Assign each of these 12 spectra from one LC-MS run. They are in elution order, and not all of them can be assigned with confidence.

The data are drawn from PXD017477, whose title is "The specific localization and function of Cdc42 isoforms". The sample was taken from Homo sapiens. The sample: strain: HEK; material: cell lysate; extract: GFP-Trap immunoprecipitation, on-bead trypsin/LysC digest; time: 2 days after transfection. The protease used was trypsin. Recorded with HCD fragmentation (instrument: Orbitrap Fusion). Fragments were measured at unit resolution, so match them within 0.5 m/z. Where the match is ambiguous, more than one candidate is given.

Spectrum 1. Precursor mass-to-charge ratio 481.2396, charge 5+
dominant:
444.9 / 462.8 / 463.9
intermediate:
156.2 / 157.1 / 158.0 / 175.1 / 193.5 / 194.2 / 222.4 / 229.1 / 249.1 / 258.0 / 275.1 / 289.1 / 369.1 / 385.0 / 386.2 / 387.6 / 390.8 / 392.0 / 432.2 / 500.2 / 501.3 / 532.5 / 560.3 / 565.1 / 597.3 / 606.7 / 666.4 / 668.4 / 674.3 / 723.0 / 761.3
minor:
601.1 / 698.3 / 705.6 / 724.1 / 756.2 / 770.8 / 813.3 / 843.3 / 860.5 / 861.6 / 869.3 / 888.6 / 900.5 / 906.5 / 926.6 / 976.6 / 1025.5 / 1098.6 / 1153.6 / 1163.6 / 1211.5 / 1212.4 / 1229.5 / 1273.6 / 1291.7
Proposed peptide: no reliable match

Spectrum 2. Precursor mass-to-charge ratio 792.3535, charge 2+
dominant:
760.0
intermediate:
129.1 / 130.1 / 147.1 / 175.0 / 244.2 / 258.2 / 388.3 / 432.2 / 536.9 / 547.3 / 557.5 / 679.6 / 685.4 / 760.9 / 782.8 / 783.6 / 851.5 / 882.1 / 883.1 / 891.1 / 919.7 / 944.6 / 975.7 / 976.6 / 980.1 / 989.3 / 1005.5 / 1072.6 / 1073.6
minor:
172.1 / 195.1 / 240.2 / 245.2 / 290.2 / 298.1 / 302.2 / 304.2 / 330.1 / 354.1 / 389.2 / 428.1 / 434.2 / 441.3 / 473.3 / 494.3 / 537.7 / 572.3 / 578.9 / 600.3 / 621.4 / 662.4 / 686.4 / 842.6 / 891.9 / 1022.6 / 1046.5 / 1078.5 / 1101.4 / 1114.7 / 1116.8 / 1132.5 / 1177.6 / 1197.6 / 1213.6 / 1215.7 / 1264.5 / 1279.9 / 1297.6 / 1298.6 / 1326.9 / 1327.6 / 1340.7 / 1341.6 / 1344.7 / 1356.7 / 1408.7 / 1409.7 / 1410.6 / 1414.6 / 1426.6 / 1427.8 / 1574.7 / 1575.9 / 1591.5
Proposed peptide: unidentified

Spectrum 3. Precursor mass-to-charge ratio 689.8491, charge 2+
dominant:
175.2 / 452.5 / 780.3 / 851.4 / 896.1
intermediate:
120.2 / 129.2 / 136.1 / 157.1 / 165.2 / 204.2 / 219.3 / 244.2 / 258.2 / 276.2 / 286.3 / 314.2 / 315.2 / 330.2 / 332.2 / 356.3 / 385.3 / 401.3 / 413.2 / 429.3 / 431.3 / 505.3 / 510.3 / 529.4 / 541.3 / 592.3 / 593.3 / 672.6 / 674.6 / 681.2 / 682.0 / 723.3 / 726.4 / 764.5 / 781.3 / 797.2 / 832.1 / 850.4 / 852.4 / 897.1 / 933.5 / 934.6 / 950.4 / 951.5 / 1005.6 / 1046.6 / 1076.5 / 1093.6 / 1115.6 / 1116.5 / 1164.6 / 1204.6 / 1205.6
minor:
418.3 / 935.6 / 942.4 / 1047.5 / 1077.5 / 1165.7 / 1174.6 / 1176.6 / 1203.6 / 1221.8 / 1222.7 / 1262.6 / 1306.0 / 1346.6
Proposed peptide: unknown

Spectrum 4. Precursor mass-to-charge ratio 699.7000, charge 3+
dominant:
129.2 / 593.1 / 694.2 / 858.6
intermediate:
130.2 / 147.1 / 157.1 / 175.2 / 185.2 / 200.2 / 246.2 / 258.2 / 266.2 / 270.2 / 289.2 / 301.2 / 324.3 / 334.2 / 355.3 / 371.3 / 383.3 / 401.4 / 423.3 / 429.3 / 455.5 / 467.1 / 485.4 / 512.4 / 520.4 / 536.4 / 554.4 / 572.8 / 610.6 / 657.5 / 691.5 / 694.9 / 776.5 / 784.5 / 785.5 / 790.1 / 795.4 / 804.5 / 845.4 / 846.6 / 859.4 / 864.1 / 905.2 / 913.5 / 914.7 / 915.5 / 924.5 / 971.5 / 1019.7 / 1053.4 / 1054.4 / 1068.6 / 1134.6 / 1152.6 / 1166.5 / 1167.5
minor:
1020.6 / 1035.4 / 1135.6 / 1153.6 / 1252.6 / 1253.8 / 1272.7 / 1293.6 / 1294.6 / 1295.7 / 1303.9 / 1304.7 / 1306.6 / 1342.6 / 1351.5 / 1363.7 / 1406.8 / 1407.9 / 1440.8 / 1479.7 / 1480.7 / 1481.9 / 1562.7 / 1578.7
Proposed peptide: RVDALNDEIRQLQQENR - 0.85
Modified residues: none | Calculated monoisotopic mass: 2096.0723 Da | Precursor mass error: +2.8 ppm | Order not shown by the fragments: R1-D3, A4-D7, Q11-Q13, Q14-E15
Fragment assignments: 593.1 = y9^2 | 129.2 = a1 | 657.5 = y10^2 | 864.1 = y14^2 | 915.5 = y7 | 905.2 = b15^2 | 175.2 = y1 | 784.5 = b7 | 913.5 = b8 | 289.2 = y2 | 371.3 = b3 | 776.5 = b13^2 | 536.4 = y8^2 | 785.5 = b7 iso1 | 157.1 = y1-H2O | 1406.8 = b12-NH3 | 1407.9 = b12-NH3 iso1

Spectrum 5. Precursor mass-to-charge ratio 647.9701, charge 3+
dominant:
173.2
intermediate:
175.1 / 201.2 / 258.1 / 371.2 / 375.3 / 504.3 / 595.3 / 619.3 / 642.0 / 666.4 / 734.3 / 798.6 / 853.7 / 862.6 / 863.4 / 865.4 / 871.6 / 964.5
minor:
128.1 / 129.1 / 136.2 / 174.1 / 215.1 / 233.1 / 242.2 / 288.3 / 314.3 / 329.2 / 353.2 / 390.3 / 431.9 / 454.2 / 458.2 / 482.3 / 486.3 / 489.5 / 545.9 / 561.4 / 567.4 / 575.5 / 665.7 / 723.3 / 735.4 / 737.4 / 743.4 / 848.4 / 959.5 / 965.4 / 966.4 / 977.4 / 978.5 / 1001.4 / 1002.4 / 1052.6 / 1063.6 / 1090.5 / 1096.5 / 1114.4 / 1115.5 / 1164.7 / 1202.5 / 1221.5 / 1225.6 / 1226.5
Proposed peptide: no confident match

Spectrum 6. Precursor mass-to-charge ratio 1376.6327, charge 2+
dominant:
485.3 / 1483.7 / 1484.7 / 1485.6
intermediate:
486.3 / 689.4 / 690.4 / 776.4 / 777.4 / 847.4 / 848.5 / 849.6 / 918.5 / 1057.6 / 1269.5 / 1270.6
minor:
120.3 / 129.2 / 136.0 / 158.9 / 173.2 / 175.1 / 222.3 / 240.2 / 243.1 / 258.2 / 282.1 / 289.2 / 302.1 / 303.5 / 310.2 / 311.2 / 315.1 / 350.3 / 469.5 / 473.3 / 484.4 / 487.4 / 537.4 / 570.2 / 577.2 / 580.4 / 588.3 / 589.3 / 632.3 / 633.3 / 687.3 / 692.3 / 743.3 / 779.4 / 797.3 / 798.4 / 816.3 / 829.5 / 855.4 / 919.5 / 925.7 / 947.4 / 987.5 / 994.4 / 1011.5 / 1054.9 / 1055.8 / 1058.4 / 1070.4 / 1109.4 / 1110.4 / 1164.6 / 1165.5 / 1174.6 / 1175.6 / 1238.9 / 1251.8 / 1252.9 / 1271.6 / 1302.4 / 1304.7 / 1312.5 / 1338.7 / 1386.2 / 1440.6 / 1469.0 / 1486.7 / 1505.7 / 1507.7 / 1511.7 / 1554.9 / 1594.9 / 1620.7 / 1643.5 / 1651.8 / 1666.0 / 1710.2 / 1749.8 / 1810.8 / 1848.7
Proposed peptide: not identified

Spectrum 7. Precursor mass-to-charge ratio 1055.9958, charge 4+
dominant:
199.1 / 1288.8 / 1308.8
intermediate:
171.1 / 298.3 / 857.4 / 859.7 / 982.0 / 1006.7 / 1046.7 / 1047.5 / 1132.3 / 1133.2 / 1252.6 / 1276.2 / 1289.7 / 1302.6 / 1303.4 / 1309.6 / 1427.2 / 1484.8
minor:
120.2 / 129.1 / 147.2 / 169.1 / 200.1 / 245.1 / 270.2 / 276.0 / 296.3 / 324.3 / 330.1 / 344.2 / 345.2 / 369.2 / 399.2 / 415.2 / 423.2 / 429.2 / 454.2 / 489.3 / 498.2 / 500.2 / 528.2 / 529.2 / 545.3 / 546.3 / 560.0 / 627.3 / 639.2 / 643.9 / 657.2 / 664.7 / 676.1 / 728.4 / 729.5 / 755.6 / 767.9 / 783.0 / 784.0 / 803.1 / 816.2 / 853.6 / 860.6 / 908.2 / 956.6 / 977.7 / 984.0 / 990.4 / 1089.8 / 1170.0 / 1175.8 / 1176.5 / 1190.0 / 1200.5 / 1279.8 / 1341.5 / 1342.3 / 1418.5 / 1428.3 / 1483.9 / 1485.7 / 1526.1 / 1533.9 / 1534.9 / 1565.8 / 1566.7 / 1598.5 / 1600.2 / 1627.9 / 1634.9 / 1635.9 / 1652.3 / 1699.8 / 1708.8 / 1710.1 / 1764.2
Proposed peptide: unidentified

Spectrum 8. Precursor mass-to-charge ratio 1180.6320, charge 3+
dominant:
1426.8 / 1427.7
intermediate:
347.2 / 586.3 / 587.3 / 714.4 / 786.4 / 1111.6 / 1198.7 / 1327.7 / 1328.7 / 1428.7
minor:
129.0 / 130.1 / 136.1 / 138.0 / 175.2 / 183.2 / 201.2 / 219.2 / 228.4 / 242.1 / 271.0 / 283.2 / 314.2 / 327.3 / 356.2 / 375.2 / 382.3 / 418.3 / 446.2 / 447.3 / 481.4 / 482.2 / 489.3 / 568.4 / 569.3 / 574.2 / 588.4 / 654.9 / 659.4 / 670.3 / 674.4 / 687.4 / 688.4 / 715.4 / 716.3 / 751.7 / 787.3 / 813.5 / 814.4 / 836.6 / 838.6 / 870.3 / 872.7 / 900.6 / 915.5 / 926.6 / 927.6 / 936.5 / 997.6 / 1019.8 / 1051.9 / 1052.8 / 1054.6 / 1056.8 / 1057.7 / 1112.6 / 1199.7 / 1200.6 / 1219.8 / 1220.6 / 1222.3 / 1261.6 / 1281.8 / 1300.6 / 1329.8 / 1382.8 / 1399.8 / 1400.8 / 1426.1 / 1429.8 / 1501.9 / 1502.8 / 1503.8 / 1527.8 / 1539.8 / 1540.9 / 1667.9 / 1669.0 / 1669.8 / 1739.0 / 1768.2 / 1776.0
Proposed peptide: none found

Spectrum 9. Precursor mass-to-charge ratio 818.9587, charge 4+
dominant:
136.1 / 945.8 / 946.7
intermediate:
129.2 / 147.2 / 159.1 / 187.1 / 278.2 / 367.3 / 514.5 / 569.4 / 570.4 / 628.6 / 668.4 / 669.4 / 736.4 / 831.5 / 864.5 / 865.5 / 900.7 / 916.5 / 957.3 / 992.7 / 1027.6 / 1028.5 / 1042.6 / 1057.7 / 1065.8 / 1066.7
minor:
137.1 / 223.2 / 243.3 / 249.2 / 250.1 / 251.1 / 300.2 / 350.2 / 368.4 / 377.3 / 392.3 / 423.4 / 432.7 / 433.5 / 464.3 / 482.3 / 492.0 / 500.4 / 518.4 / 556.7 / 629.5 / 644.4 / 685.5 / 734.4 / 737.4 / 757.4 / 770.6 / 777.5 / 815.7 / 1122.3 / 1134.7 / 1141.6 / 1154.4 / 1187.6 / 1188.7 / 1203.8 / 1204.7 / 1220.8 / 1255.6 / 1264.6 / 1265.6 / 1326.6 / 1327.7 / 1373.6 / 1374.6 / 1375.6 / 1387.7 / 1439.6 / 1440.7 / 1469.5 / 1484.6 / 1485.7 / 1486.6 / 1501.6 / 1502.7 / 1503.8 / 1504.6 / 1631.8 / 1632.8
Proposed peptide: not identified

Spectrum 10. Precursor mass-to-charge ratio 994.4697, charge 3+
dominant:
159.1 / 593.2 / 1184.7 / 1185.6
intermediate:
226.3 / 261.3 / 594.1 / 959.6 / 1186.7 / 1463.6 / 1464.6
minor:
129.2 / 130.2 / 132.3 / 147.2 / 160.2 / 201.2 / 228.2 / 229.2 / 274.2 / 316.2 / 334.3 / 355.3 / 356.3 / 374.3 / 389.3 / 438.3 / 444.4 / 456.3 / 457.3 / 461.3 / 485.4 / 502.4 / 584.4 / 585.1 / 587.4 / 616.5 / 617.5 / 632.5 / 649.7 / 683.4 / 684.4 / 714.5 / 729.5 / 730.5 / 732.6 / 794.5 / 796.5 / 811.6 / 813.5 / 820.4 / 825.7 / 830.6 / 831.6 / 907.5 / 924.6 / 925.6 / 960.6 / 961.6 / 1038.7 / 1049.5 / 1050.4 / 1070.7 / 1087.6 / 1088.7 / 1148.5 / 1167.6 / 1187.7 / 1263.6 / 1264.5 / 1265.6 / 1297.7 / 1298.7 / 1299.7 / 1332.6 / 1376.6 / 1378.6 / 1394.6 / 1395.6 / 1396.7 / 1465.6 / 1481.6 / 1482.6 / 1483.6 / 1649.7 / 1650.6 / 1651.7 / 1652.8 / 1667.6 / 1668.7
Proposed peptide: no peptide assigned

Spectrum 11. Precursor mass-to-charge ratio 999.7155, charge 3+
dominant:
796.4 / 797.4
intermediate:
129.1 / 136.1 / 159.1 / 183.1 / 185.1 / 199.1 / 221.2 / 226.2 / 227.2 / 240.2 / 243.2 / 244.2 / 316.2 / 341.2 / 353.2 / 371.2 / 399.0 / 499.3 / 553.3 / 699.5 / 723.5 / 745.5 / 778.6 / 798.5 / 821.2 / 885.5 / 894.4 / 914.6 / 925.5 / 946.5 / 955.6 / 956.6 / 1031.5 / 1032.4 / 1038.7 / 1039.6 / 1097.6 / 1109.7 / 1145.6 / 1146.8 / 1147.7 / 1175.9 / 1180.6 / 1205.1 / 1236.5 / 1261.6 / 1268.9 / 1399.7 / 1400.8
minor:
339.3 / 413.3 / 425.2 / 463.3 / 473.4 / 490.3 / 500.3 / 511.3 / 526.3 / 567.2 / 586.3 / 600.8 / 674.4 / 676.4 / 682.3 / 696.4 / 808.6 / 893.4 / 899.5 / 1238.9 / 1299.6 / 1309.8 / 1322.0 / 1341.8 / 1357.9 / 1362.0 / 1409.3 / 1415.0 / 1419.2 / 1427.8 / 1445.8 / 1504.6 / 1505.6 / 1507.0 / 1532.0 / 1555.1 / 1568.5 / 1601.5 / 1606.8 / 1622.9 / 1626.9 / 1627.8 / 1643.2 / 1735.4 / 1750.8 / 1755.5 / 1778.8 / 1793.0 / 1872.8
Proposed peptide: unassigned

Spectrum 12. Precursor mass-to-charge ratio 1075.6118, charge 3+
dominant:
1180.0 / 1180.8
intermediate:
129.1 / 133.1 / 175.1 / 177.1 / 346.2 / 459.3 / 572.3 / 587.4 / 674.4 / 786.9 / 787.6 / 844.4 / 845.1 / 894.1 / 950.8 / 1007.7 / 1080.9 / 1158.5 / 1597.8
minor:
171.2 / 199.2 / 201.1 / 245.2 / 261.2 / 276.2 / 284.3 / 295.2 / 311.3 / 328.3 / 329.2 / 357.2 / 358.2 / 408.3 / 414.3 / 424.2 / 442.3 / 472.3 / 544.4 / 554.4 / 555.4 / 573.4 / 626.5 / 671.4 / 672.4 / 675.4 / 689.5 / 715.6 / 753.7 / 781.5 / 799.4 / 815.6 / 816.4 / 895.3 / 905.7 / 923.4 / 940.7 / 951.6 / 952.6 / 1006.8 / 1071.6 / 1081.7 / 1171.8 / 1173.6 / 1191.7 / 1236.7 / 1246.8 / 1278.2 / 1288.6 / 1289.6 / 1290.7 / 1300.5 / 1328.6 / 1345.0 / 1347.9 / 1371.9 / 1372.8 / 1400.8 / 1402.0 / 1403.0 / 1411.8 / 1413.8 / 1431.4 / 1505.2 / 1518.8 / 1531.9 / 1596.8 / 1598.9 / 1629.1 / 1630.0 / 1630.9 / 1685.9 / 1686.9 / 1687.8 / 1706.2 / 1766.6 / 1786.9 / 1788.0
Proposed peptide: no peptide assigned